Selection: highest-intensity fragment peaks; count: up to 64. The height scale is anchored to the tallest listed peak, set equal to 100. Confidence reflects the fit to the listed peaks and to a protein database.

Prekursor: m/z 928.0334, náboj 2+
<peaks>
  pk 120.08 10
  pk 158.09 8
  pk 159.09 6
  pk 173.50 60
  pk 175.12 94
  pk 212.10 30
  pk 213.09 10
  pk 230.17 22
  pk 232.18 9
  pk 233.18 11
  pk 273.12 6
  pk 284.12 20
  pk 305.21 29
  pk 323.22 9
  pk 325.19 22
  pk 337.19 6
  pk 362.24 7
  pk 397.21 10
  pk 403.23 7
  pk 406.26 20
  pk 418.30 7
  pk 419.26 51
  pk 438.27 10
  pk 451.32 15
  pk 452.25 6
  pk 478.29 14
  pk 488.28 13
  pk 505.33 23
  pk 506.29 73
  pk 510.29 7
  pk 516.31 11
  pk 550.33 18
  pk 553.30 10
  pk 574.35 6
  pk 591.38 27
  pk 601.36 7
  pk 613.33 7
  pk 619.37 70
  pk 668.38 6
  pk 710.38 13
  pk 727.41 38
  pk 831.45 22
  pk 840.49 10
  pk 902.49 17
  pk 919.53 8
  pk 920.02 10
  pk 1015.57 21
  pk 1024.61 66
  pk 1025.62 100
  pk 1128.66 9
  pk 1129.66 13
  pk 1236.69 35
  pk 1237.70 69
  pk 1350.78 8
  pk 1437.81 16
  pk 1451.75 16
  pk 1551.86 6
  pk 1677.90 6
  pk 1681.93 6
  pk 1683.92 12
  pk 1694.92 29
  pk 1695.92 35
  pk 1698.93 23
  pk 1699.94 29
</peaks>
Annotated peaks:
mz,ion
175.12,y1
403.23,y3
516.31,y4
727.41,y6
840.49,y7
1024.61,y9
1236.69,y11
419.26,b1
506.29,b2
619.37,b3
831.45,b5
902.49,b6
1015.57,b7
1128.66,b8
158.09,y1-NH3
273.12,y2-NH3
613.33,y5-NH3
710.38,y6-NH3
488.28,b2-H2O
601.36,b3-H2O
478.29,a2
591.38,a3
919.53,precursor-NH3^2
212.10,internal-PN
213.09,internal-PD
284.12,internal-PDA
325.19,internal-LPN
397.21,internal-LPDA
438.27,internal-LLPN
510.29,internal-PDALL
553.30,internal-PNLLD
305.21,intact tag
920.02,precursor-NH3^2 M+1
Candidate sequences:
1) (+304.21)-NSLPDALLPNLLDR, 0.99
Modifications: a TMTpro tag on the N-terminus; Precursor mass error: -0.7 ppm; Matched intensity: 56%; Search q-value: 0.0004; Observed mass: 1854.052 Da; Stretches of unproven order: P4-D5, P9-N10, L12-D13

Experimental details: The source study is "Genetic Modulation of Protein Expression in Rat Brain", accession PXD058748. The sample analysed here came from Rattus norvegicus. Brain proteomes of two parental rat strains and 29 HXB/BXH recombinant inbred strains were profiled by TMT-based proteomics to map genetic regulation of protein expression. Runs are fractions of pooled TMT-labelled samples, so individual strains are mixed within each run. Experimental condition: material: whole brain. Peptides were generated by digestion with trypsin. Fragmentation: HCD; instrument: Orbitrap Fusion.